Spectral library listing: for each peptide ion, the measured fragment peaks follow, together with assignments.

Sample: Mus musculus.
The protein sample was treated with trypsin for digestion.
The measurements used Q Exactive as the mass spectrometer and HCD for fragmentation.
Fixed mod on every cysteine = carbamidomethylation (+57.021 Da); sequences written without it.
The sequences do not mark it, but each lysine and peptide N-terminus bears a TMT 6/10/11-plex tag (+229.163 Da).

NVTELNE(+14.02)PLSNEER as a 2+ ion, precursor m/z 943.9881
112.087	5	Imm-R-NH3
116.071	11	?
158.093	8	y(1)-NH3
173.150	5	?
175.119	38	y(1)
175.157	3	?
176.160	8	?
183.149	7	int(PL-CO)
186.153	4	?
188.160	8	?
202.082	4	int(SN)
211.144	5	int(PL)
230.170	62	whole tag
247.197	3	?
269.125	3	?
273.213	4	?
287.136	5	y(2)-NH3
298.176	4	int(PLS)
299.191	6	?
304.162	32	y(2)
314.099	3	?
316.218	25	a(1)
343.211	3	?
344.213	100	b(1)
345.197	3	?
415.287	33	a(2)
433.205	4	y(3)
443.282	42	b(2)
500.305	8	?
516.336	4	a(3)
522.285	4	?
526.322	5	b(3)-H2O
530.220	5	y(4)-NH3
541.261	4	int(PLSNE)
544.330	18	b(3)
547.247	4	y(4)
629.348	4	?
634.280	7	y(5)
645.378	10	a(4)
655.361	8	b(4)-H2O
670.306	4	int(PLSNEE)
673.372	43	b(4)
758.463	3	a(5)
786.456	17	b(5)
827.394	4	y(7)-NH3
844.416	22	y(7)
872.506	4	a(6)
900.500	34	b(6)
935.475	10	p-NH3(2+)
987.478	8	y(8)
1015.566	4	a(7)
1043.558	22	b(7)
1084.492	5	y(9)-NH3
1101.522	11	y(9)
1214.600	10	y(10)
1343.646	5	y(11)
1344.649	5	y(11)+i
1444.694	12	y(12)
1543.756	4	y(13)
1544.766	5	y(13)+i
1712.823	4	?
1729.845	8	?
1730.844	11	?
1732.859	11	?
ID confidence: probable, 90%

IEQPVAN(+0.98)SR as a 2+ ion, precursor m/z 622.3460
110.072	3	?
112.087	3	Imm-R-NH3
115.087	2	?
116.071	4	?
144.102	1	?
157.108	2	y(1)-H2O
158.092	9	y(1)-NH3
158.118	9	?
169.133	2	int(PV-CO)
173.150	1	?
175.119	17	y(1)
176.160	2	?
186.076	2	?
186.088	1	?
186.153	2	?
188.128	4	?
188.160	2	?
197.129	2	int(PV)
203.103	2	?
227.114	3	?
230.170	28	whole tag
232.140	2	?
238.082	2	?
244.140	5	y(2)-H2O
245.124	7	y(2)-NH3
262.151	100	y(2)
266.077	3	?
288.130	1	?
315.259	8	a(1)
326.146	2	?
331.173	1	?
331.218	2	?
343.254	10	b(1)
359.167	1	y(3)-H2O
359.213	4	?
360.151	1	y(3)-NH3
375.249	1	?
376.276	2	?
377.175	3	y(3)
383.193	2	int(PVAN(+0.98))
416.159	1	?
444.303	3	a(2)
463.308	1	?
472.297	20	b(2)
489.323	4	?
497.690	1	?
513.278	1	?
530.305	14	?
572.361	6	a(3)
600.356	25	b(3)
618.367	1	?
644.337	1	y(6)
645.333	2	?
697.409	3	b(4)
715.383	5	?
768.483	2	a(5)
772.404	2	?
796.476	4	b(5)
867.513	3	b(6)
982.541	8	b(7)
1086.554	1	?
1087.553	1	?
1088.563	2	?
1089.564	2	?
ID confidence: secure, 99%

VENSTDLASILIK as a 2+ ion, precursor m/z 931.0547
120.081	6	?
136.076	2	?
173.129	2	int(SI-CO)
173.150	4	?
175.119	2	?
175.156	3	?
176.160	5	?
186.153	7	?
188.160	8	?
201.124	2	int(SI)
229.166	2	?
230.170	100	whole tag
248.181	3	?
254.151	3	int(LAS-H2O)
272.161	2	int(LAS)
299.192	2	?
301.244	18	a(1)
315.260	4	?
329.239	24	b(1)
331.255	2	?
343.255	6	?
359.250	2	y(1)-NH3
375.272	2	?
376.276	62	y(1)
426.213	2	?
429.213	2	?
430.287	6	a(2)
438.219	2	?
456.338	2	?
458.282	21	b(2)
459.314	2	?
489.361	28	y(2)
494.762	3	?
530.280	2	?
544.330	3	a(3)
572.326	11	b(3)
602.445	23	y(3)
631.362	5	a(4)
659.356	6	b(4)
715.529	6	y(4)
732.410	2	a(5)
760.406	4	b(5)
802.561	9	y(5)
857.422	3	b(6)-H2O
858.406	3	b(6)-NH3
873.597	6	y(6)
875.432	42	b(6)
922.052	5	p-H2O(2+)
986.682	9	y(7)
988.517	11	b(7)
1059.553	11	b(8)
1101.712	2	y(8)
1128.571	9	b(9)-H2O
1146.585	8	b(9)
1241.661	6	b(10)-H2O
1259.668	3	b(10)
1289.786	2	y(10)
1372.753	5	b(11)
1404.825	2	?
1486.836	1	?
1532.874	2	y(12)
1703.992	3	?
1704.969	2	?
1705.992	3	?
ID confidence: secure, 99%

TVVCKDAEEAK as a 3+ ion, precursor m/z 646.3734
155.126	6	?
156.123	4	?
158.118	5	?
158.130	4	?
173.150	10	?
175.119	4	?
175.156	6	?
176.160	8	?
186.154	9	?
188.160	10	?
229.167	4	?
230.171	100	whole tag
287.192	5	?
331.218	16	b(1)
362.206	5	?
376.276	18	y(1)
390.202	11	?
402.293	7	a(2)
412.277	4	b(2)-H2O
430.287	18	b(2)
433.298	12	?
447.313	17	y(2)
491.250	6	?
495.841	7	?
519.244	12	?
529.353	8	b(3)
534.346	16	?
560.361	25	?
576.357	8	y(3)
581.339	25	b(6)(2+)
614.351	6	?
614.850	7	?
616.368	4	?
617.361	4	int(VCK)
618.312	7	?
624.868	4	y(7)(2+)
633.416	7	?
639.843	4	?
641.364	4	?
653.839	4	?
654.341	6	?
681.380	6	b(8)(2+)
689.381	5	b(4)
704.879	6	y(8)(2+)
705.396	5	y(4)
746.403	4	?
754.413	6	y(9)(2+)
776.436	16	y(5)
803.949	6	y(10)(2+)
820.371	19	?
854.472	6	?
854.971	7	?
855.462	9	?
882.482	4	?
882.984	7	?
883.973	14	?
889.989	5	?
890.490	18	?
891.486	41	?
949.411	4	?
963.593	4	?
1622.833	5	?
1627.869	3	?
1628.859	4	?
ID confidence: secure, 99%